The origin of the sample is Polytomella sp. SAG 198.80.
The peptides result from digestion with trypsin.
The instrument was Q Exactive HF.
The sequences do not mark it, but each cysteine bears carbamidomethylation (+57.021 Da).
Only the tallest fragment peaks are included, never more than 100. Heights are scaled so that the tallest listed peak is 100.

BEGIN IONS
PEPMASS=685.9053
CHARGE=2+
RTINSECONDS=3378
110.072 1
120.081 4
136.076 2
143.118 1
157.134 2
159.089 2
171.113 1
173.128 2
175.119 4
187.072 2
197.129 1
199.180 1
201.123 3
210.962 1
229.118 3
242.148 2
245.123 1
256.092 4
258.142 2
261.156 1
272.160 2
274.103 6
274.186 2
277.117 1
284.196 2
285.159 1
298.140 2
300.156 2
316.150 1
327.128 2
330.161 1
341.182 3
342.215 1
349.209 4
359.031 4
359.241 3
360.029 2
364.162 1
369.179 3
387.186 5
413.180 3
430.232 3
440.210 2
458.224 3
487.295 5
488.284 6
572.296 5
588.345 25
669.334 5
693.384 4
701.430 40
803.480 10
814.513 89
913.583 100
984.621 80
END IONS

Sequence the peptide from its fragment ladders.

With a charge of 2+, the precursor at m/z 685.9053 amounts to 1369.796 Da as a neutral molecule.

Starting from water plus a proton (19.018), the y series reads from the C-terminus:
y1 175.119: +156.101 = R
y3 359.241: +184.122 = perhaps A + L/I (order unknown)
y4 487.295: +128.054 = Q
y5 588.345: +101.050 = T
y6 701.430: +113.085 = L/I
y7 814.513: +113.083 = L/I
y8 913.583: +99.070 = V
y9 984.621: +71.038 = A
Delta mass, final y ion to intact peptide (MH+): 386.18 = a gap (residues unknown)

b ladder, read from the N-terminal end, beginning with a proton (1.007):
b? 187.072: +186.065 = perhaps W, or A + D, or E + G (order unknown)
b? 274.103: +87.031 = S
b? 387.186: +113.083 = L/I
b? 458.224: +71.038 = A

That gives <186.065>SLAVLLTQ<184.122>R; these steps do not settle the rest. Any L could be I.

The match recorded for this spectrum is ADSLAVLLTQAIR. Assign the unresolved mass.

186.065 Da is AD, whose residues add up to 186.064.
184.122 Da is AI, whose residues add up to 184.121.
Its calculated mass is 1369.793 Da, and the precursor gives 1369.796.

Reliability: secure, 99%
Assigned peaks: 143.118: AV-CO internal, 171.113: AV internal, 173.128: SL-CO internal, 175.119: y1, 187.072: b2, 201.123: SL internal, 256.092: b3-H2O, 272.160: SLA internal, 274.103: b3, 284.196: LAV internal, 298.140: DSL-H2O internal, 316.150: DSL internal, 342.215: y3-NH3, 359.241: y3, 369.179: b4-H2O, 387.186: b4, 430.232: a5, 440.210: b5-H2O, 458.224: b5, 487.295: y4, 588.345: y5, 701.430: y6, 814.513: y7, 913.583: y8, 984.621: y9